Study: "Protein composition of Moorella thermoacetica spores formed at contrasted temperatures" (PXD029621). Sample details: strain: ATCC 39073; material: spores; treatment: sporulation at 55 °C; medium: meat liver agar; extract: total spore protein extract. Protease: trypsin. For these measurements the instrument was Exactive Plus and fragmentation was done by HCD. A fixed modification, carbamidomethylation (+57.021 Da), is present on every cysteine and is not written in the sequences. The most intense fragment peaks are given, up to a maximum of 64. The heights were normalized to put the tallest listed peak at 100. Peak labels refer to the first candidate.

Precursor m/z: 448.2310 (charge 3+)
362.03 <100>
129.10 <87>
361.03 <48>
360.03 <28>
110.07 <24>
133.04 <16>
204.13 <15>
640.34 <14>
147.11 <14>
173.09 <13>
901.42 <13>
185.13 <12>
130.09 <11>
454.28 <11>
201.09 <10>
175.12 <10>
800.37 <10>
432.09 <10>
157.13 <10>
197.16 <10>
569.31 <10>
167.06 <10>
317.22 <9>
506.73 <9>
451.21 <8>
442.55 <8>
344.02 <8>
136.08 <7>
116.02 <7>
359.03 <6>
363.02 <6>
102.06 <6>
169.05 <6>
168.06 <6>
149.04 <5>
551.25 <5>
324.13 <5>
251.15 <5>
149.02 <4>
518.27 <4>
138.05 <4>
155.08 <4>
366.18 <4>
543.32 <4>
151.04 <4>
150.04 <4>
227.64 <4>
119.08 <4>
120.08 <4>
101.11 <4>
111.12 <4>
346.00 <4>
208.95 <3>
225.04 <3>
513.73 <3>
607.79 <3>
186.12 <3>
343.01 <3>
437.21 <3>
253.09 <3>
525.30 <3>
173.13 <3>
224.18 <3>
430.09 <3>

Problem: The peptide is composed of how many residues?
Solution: Number of residues: 12.

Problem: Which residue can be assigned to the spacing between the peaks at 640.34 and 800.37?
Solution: Subtraction gives 160.03, which matches the residue mass of cysteine (C) with carbamidomethylation (160.03).

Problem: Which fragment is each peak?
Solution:
m/z 147.11: y1
m/z 204.13: y2
m/z 317.22: y3
m/z 454.28: y4
m/z 227.64: y4^2
m/z 569.31: y5
m/z 640.34: y6
m/z 800.37: y7
m/z 901.42: y8
m/z 451.21: y8^2
m/z 551.25: y10^2
m/z 607.79: y11^2
m/z 513.73: b9^2
m/z 129.10: y1-H2O
m/z 130.09: y1-NH3
m/z 186.12: y2-H2O
m/z 506.73: y9-H2O^2
m/z 224.18: b2-H2O
m/z 525.30: b5-H2O
m/z 101.11: a1
m/z 442.55: prec-NH3^3
m/z 324.13: int AN[Deamidated]H
m/z 366.18: int N[Deamidated]HL
m/z 437.21: int AN[Deamidated]HL
m/z 102.06: Imm-E
m/z 110.07: Imm-H
m/z 133.04: Imm-C(cam)

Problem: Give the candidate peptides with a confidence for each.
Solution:
1) KLAETCAN[Deamidated]HLGK | very high

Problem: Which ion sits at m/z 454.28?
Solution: The identity of the m/z 454.28 peak is y4: the last 4 residues (HLGK), charge 1+.